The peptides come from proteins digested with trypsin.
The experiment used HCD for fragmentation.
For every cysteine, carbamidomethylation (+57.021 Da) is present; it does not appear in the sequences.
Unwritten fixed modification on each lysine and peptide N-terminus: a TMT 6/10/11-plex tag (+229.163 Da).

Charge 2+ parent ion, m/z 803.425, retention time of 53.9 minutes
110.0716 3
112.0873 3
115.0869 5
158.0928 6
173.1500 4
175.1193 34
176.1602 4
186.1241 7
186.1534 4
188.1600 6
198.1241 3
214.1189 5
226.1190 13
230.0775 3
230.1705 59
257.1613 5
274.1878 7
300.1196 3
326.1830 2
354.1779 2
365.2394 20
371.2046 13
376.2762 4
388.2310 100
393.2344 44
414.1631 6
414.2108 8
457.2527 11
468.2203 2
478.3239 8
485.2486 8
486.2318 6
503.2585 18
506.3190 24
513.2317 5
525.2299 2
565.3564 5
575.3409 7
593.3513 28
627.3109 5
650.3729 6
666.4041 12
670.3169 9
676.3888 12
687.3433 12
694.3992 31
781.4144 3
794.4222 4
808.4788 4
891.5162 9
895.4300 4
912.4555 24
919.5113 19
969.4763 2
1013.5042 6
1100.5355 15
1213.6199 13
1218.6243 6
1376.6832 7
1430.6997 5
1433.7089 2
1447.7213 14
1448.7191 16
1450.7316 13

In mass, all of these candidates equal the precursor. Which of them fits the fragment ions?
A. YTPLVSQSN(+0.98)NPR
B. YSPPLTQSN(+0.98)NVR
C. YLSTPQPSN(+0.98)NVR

Result: C, YLSTPQPSN(+0.98)NVR.

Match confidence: 0.99
Fragment ions: 112.0873 -> imm R-NH3 | 158.0928 -> y1-NH3 | 175.1193 -> y1 | 186.1241 -> int(NV-CO) | 198.1241 -> int(PQ-CO) | 214.1189 -> int(NV) | 226.1190 -> int(PQ) | 230.0775 -> int(N(+0.98)N) | 230.1705 -> cleaved tag | 257.1613 -> y2-NH3 | 274.1878 -> y2 | 300.1196 -> int(PSN(+0.98)) | 365.2394 -> a1 | 371.2046 -> y3-NH3 | 388.2310 -> y3 | 393.2344 -> b1 | 414.1631 -> int(PSN(+0.98)N) | 478.3239 -> a2 | 485.2486 -> y4-H2O | 486.2318 -> y4-NH3 | 503.2585 -> y4 | 506.3190 -> b2 | 513.2317 -> int(PSN(+0.98)NV) | 525.2299 -> int(PQPSN(+0.98)) | 565.3564 -> a3 | 575.3409 -> b3-H2O | 593.3513 -> b3 | 666.4041 -> a4 | 670.3169 -> y6-NH3 | 676.3888 -> b4-H2O | 687.3433 -> y6 | 694.3992 -> b4 | 794.4222 -> precursor-H2O++ | 891.5162 -> a6 | 895.4300 -> y8-NH3 | 912.4555 -> y8 | 919.5113 -> b6 | 1013.5042 -> y9 | 1100.5355 -> y10 | 1213.6199 -> y11 | 1218.6243 -> b9